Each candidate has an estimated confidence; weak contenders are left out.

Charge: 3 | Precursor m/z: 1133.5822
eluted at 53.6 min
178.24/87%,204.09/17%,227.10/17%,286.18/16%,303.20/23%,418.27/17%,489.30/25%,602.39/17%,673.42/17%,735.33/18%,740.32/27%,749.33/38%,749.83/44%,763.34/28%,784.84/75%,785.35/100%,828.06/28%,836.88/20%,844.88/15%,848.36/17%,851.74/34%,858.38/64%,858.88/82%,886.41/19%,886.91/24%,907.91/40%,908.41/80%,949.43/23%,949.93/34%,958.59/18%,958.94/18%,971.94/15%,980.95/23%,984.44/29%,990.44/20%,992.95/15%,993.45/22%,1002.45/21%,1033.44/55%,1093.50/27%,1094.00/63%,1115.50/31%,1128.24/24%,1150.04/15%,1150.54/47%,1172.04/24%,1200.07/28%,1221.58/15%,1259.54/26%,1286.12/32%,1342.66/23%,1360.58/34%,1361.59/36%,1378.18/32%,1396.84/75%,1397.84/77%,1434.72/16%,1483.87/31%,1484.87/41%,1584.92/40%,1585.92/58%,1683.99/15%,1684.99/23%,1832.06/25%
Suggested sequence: [Carbamyl]-NFTGRNDANPETHAFVTSPEIVTALAIAGTLK (prob. 30%)
Measured neutral mass: 3397.725 Da
Assigned peaks:
mz,ion
418.27,y_4
489.30,y_5 +A
602.39,y_6 +I
673.42,y_7 +A
958.59,y_10 +TAL
1396.84,y_14
1483.87,y_15 +S
1584.92,y_16 +T
1683.99,y_17 +V
848.36,b_7
1033.44,b_9 +AN
1259.54,b_11 +PE
1360.58,b_12 +T
749.33,b_13²⁺ +H
784.84,b_14²⁺ +A
858.38,b_15²⁺ +F
907.91,b_16²⁺ +V
740.32,b_13-H2O²⁺
949.43,b_17-H2O²⁺
992.95,b_18-H2O²⁺
993.45,b_18-NH3²⁺
286.18,internal TAL
749.83,b_13²⁺ M+1
785.35,b_14²⁺ M+1
858.88,b_15²⁺ M+1
908.41,b_16²⁺ M+1
949.93,b_17-H2O²⁺ M+1
1361.59,b_12 M+1
1397.84,y_14 M+1
1484.87,y_15 M+1
1585.92,y_16 M+1
1684.99,y_17 M+1

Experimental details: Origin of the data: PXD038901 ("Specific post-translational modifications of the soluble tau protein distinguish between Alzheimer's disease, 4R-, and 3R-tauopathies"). Sampled organism(s): Homo sapiens. The sample: material: post mortem brain cortex. The protein sample was treated with trypsin for digestion. The spectra come from Orbitrap Fusion Lumos, and fragmentation was by HCD.